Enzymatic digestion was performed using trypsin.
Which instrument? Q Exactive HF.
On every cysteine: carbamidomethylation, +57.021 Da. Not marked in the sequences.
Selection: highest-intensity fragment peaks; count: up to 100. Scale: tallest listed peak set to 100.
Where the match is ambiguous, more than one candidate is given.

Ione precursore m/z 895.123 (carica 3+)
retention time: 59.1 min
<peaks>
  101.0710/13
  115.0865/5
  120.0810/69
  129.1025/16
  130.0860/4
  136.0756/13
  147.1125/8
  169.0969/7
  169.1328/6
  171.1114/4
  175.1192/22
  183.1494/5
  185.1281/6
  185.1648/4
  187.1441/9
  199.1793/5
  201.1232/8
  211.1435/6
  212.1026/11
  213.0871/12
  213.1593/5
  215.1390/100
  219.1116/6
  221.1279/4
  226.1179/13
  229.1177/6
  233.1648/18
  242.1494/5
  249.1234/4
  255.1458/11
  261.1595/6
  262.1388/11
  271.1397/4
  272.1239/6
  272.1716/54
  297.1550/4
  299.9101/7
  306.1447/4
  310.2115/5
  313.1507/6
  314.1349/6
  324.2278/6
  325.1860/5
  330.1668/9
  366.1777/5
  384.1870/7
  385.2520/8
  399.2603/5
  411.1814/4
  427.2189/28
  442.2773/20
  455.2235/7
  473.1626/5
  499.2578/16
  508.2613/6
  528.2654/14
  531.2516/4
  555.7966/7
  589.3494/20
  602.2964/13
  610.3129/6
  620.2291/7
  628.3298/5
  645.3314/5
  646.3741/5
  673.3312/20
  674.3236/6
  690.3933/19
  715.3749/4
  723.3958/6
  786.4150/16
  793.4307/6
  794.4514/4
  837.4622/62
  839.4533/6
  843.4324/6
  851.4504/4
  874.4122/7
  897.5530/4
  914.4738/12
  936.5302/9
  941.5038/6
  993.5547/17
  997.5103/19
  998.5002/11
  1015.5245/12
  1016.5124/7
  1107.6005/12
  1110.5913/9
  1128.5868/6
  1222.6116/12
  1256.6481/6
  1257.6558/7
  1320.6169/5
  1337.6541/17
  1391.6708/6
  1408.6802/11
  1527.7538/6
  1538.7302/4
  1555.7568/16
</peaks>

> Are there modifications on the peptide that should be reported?
Nope.

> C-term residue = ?
Arginine, R.

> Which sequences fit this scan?
  APQSAFALQTIFADDNGVFTFGIPR: high

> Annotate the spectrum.
101.0710 (Imm-Q), 120.0810 (Imm-F), 169.0969 (b2), 171.1114 (GI internal), 175.1192 (y1), 183.1494 (IP-CO internal), 185.1281 (AL internal), 187.1441 (TI-CO internal), 211.1435 (IP internal), 215.1390 (TI internal), 219.1116 (AF internal), 221.1279 (FT-CO internal), 226.1179 (PQ internal), 233.1648 (IF-CO internal), 242.1494 (LQ internal), 249.1234 (FT internal), 255.1458 (y2-NH3), 261.1595 (IF internal), 271.1397 (NGV internal), 272.1716 (y2), 297.1550 (b3), 306.1447 (SAF internal), 313.1507 (PQS internal), 366.1777 (b4-H2O), 384.1870 (b4), 385.2520 (y3), 442.2773 (y4), 455.2235 (b5), 589.3494 (y5), 602.2964 (b6), 645.3314 (a7), 673.3312 (b7), 690.3933 (y6), 786.4150 (b8), 837.4622 (y7), 914.4738 (b9), 936.5302 (y8), 993.5547 (y9), 997.5103 (b10-H2O), 998.5002 (b10-NH3), 1015.5245 (b10), 1107.6005 (y10), 1110.5913 (b11-H2O), 1222.6116 (y11), 1257.6558 (b12-H2O), 1320.6169 (y12-NH3), 1337.6541 (y12), 1391.6708 (y13-NH3), 1408.6802 (y13), 1538.7302 (y14-NH3), 1555.7568 (y14)

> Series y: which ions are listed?
y1, y2, y3, y4, y5, y6, y7, y8, y9, y10, y11, y12, y13 and y14.

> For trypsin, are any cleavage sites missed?
Zero missed sites.